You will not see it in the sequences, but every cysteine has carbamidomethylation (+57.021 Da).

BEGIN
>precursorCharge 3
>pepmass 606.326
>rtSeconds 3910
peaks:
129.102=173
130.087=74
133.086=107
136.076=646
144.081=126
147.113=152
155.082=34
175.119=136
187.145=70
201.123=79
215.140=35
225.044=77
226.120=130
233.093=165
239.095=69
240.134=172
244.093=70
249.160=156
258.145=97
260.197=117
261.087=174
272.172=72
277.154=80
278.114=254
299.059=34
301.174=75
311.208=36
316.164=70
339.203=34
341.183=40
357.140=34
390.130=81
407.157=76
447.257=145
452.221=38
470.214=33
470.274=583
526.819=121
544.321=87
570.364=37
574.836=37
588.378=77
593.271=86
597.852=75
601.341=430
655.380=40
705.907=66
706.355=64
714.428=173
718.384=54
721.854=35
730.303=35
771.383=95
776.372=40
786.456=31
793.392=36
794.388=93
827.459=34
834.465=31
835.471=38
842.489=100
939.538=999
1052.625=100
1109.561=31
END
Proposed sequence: YNETGSILPGAIGGSKPR
Confidence: 0.99
Bond coverage: 12 of 17 | Residues whose order the peaks leave open: G5-I7, G10-A11, G14-K16
Assigned peaks: Y immonium 136.076; internal PG 155.082; y1 175.119; internal SI 201.123; internal PGA 226.120; internal GSI-H2O 240.134; internal NE 244.093; internal GSI 258.145; b2-NH3 261.087; y2 272.172; b2 278.114; y6 2+ 301.174; internal LPGA 339.203; b3-NH3 390.130; b3 407.157; y10 2+ 470.274; y11 2+ 526.819; y5 544.321; y12-NH3 2+ 574.836; y6 601.341; y14 2+ 655.380; y15 2+ 705.907; y7 714.428; y17 2+ 827.459; y9 842.489; y10 939.538; y11 1052.625

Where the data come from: Organism(s): Homo sapiens. Experimental condition: strain: COLO320. Proteolysis was carried out with trypsin. The experiment used HCD for fragmentation.